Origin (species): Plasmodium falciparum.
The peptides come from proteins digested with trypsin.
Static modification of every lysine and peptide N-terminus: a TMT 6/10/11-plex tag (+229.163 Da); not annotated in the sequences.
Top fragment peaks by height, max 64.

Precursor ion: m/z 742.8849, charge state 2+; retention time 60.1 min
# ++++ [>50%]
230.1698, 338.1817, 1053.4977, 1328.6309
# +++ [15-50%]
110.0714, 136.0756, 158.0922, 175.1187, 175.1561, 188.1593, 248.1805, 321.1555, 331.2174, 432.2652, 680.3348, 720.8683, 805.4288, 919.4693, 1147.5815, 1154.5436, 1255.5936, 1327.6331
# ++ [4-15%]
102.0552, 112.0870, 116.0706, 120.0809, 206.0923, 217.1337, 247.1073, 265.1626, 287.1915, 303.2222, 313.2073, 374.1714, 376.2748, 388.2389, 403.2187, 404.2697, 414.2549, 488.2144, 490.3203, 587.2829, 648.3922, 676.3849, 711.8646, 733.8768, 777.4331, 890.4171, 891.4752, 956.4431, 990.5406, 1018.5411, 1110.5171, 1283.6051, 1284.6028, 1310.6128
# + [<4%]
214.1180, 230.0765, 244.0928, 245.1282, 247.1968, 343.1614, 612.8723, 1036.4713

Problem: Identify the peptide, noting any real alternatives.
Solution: TTPFENVEYR (prob. 0.99)

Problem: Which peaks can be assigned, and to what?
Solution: immonium E (102.0552), immonium R-17 (112.0870), immonium F (120.0809), immonium Y (136.0756), y1-17 (158.0922), y1 (175.1187), internal-NV (214.1180), internal-PF-28 (217.1337), cleaved tag (230.1698), internal-EN (244.0928), internal-PF (245.1282), a1 (303.2222), y2-17 (321.1555), b1 (331.2174), y2 (338.1817), internal-ENV (343.1614), internal-PFE (374.1714), a2 (404.2697), b2-18 (414.2549), b2 (432.2652), internal-PFEN (488.2144), internal-PFENV (587.2829), a4 (648.3922), b4 (676.3849), y5 (680.3348), precursor-18^2+ (733.8768), a5 (777.4331), b5 (805.4288), a6 (891.4752), b6 (919.4693), y7 (956.4431), a7 (990.5406), b7 (1018.5411), y8-17 (1036.4713), y8 (1053.4977), b8 (1147.5815), y9 (1154.5436)

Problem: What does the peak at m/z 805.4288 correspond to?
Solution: At m/z 805.4288 the ion is b5, which denotes the first 5 residues (TTPFE), charge 1+.

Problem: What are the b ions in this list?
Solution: b1, b2, b4, b5, b6, b7 and b8.